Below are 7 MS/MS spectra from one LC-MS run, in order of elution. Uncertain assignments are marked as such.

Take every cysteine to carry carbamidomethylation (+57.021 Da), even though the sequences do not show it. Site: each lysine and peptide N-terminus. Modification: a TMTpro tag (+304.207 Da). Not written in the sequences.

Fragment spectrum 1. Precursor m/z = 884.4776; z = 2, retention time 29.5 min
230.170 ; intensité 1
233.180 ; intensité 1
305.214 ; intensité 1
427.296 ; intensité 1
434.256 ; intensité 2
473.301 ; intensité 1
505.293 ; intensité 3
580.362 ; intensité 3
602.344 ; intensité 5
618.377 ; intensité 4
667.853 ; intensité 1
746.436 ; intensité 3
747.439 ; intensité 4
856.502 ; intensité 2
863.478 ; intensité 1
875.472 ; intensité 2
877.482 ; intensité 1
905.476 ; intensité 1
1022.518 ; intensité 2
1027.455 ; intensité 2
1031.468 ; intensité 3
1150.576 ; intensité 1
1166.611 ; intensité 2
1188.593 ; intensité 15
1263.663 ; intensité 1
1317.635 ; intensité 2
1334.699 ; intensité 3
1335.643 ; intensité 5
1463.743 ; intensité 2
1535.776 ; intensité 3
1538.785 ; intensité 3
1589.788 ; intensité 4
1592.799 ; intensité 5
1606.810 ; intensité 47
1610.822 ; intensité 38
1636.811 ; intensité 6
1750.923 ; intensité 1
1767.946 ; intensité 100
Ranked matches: unassigned
Neutral mass: 1766.941 Da

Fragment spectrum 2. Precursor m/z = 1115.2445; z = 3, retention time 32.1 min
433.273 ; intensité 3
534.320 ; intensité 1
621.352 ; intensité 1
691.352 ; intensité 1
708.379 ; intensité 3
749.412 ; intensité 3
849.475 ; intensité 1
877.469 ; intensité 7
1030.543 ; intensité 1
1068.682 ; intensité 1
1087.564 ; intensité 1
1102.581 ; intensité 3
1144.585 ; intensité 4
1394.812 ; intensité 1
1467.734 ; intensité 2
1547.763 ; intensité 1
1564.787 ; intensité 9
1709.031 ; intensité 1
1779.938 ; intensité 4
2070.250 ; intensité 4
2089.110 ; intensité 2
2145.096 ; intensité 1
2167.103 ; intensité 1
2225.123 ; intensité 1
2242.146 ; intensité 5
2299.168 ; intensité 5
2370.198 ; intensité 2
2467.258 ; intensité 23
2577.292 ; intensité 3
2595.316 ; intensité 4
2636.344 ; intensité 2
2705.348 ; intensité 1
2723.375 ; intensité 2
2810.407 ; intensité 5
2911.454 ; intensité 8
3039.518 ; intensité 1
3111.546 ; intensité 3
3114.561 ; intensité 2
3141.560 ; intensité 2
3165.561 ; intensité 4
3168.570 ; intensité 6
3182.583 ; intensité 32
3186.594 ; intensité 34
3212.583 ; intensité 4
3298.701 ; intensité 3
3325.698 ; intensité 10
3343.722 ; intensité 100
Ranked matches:
#1 QTSQQPAGPPAQQRPPPQ(+0.98)GGPPQPGPGPQR (confidence 95%)
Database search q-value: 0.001 | Protein's organism: Rattus norvegicus | Neutral mass: 3342.712 Da
Assigned peaks: b1 (433.273); b2 (534.320); b3 (621.352); y7-NH3 (691.352); y7 (708.379); b4 (749.412); a5 (849.475); b5 (877.469); y10 (1030.543); y11 (1087.564); b8 (1102.581); y12 (1144.585); y15 (1467.734); y16-NH3 (1547.763); y16 (1564.787); b14 (1779.938); y21 (2145.096); y22-NH3 (2225.123); y22 (2242.146); y23 (2299.168); y24 (2370.198); y25 (2467.258); y26 (2595.316); b23 (2636.344); y27 (2723.375); y28 (2810.407); y29 (2911.454); precursor (3343.722)

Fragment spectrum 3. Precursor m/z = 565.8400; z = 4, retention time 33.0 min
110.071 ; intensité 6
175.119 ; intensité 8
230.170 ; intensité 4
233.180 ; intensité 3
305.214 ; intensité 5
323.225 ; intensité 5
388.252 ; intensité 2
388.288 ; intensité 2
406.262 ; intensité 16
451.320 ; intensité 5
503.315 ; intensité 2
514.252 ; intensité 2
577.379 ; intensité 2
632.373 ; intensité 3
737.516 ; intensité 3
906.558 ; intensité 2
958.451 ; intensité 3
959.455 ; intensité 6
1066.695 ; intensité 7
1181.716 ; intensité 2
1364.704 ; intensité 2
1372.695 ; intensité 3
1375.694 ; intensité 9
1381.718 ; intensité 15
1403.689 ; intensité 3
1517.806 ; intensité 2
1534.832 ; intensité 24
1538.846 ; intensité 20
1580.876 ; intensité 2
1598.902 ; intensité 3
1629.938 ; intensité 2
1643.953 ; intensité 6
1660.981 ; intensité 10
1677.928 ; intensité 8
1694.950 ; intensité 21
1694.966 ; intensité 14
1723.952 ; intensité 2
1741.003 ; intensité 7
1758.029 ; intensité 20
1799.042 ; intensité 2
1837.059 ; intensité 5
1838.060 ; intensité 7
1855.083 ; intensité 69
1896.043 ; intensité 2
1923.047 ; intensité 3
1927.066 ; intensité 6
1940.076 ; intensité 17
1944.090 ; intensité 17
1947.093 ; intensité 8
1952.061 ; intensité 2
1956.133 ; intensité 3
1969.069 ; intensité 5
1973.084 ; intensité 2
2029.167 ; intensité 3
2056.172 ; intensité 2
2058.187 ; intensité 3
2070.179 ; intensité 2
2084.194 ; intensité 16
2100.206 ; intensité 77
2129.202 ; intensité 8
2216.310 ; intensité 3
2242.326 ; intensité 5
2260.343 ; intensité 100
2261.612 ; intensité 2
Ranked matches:
#1 TPPPSQGKGR(+14.02)GLSLSR (confidence 35%)
Neutral mass: 2259.331 Da
Assigned peaks: y1 (175.119); cleaved tag (305.214); b1 (406.262); b2 (503.315); y6 (632.373); y13-NH3 (1643.953); y13 (1660.981); y14-NH3 (1741.003); y14 (1758.029); y15-H2O (1837.059); y15-NH3 (1838.060); y15 (1855.083); precursor (2260.343)

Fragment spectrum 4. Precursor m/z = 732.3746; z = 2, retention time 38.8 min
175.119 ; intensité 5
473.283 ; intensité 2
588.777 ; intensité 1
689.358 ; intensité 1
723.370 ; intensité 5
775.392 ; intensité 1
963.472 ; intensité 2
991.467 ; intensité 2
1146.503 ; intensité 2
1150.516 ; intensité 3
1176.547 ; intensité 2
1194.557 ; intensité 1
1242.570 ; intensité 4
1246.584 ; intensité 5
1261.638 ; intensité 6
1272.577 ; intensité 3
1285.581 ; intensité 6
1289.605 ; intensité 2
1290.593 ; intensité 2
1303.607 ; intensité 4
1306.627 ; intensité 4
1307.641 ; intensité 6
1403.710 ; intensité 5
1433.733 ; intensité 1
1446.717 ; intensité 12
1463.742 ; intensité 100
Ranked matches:
#1 YVGESEANIR with a sodium ion in place of a proton (+21.982 Da); the site is not settled (confidence 40%)
Neutral mass: 1462.735 Da
Assigned peaks: y1 (175.119); y4 (473.283); y6 (689.358); precursor-H2O^2 (723.370); b4 (775.392); a6 (963.472); b6 (991.467); b8 (1176.547); precursor (1463.742)

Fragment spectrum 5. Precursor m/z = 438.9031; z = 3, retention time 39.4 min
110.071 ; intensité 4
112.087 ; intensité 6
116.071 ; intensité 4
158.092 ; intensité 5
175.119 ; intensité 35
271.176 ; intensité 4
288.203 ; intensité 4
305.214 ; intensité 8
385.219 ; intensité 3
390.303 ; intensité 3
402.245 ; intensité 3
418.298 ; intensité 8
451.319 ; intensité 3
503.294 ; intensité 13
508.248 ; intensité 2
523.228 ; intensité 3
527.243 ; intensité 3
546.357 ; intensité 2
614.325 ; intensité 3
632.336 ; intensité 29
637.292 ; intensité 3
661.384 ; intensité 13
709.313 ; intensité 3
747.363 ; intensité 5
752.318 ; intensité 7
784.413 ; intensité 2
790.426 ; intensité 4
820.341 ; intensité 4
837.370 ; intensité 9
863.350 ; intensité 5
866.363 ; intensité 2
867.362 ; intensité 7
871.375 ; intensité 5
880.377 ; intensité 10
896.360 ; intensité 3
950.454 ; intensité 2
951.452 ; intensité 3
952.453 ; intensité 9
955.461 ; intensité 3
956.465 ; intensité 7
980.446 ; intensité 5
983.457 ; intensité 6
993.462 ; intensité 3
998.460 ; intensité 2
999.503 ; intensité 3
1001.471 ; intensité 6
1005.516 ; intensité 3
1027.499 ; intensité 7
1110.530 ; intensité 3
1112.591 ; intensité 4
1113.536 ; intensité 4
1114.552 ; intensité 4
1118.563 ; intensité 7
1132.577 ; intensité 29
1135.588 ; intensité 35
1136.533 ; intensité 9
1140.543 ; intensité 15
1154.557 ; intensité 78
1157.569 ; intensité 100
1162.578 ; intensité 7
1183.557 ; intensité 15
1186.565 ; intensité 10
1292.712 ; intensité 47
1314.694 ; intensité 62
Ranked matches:
#1 LQDETNLR and a sodium ion in place of a proton (+21.982 Da), position not fixed by the fragments (confidence 90%)
Protein's organism: Rattus norvegicus | Neutral mass: 1313.687 Da
Assigned peaks: imm R-NH3 (112.087); y1-NH3 (158.092); y1 (175.119); y2-NH3 (271.176); y2 (288.203); cleaved tag (305.214); y3-NH3 (385.219); a1 (390.303); y3 (402.245); b1 (418.298); y4 (503.294); b2 (546.357); y5-NH3 (637.292); b3 (661.384); y6-NH3 (752.318); y7-NH3 (880.377); a6 (999.503); b6 (1027.499); precursor (1314.694)

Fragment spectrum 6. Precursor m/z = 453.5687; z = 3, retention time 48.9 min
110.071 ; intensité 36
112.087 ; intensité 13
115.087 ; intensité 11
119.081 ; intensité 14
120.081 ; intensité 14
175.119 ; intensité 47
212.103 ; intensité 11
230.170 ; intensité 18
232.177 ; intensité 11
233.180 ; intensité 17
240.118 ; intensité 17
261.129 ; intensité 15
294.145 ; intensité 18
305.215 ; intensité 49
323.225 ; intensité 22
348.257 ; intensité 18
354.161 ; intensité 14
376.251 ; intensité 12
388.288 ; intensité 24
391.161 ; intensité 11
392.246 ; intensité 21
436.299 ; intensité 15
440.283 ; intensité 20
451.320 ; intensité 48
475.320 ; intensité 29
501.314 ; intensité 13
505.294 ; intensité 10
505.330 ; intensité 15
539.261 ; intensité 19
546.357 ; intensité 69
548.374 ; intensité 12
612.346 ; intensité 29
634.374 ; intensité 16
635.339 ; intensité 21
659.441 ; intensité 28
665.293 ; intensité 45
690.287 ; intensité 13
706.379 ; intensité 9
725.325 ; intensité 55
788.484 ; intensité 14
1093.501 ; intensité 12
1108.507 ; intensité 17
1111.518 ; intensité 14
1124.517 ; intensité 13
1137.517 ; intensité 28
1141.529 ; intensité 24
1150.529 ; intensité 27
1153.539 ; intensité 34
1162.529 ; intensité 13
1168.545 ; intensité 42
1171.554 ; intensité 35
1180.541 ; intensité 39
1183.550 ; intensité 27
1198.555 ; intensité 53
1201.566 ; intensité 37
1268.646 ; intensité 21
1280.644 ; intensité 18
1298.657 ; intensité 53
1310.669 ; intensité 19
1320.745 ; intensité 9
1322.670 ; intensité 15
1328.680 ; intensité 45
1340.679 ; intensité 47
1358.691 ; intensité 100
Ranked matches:
#1 SLEGEAAALR with a calcium ion in place of two protons (+37.947 Da) (unlocalised) (confidence 40%)
Neutral mass: 1357.684 Da
Assigned peaks: imm R-NH3 (112.087); y1 (175.119); cleaved tag (305.215); y7-H2O^2 (354.161); b1 (392.246); y5 (501.314); b2 (505.330); b3 (634.374); y7 (725.325); precursor (1358.691)

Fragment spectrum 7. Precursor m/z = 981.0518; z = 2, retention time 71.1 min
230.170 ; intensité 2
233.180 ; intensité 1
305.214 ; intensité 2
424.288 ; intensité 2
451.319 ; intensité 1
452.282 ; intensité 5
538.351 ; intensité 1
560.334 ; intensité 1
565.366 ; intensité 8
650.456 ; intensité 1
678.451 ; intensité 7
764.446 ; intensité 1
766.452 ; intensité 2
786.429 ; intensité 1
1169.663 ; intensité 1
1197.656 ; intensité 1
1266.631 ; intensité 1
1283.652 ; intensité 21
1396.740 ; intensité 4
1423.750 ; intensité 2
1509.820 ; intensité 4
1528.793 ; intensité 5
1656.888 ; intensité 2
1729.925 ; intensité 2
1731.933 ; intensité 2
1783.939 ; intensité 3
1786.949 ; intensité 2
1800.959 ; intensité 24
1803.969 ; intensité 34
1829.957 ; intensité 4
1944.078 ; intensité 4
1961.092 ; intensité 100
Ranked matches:
#1 FLIPNASQPESK + a sodium ion in place of a proton (+21.982 Da) (site open) (confidence 90%)
Protein's organism: Rattus norvegicus | Neutral mass: 1960.089 Da
Assigned peaks: cleaved tag (305.214); a1 (424.288); y1 (451.319); b1 (452.282); y2 (538.351); b2 (565.366); a3 (650.456); b3 (678.451); y4 (786.429); y9-NH3 (1266.631); y9 (1283.652); y10 (1396.740); b10 (1423.750); y11 (1509.820); precursor (1961.092)

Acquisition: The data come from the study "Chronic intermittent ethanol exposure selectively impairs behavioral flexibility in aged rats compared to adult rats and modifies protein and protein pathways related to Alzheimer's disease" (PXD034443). The sample was obtained from Rattus norvegicus. Sample conditions: material: hippocampus; time: aged (70 weeks old at start); tmt mix: ethanol gavage and water gavage rats; fraction: 15. Enzyme used for proteolysis: trypsin. The mass spectrometer was Q Exactive HF.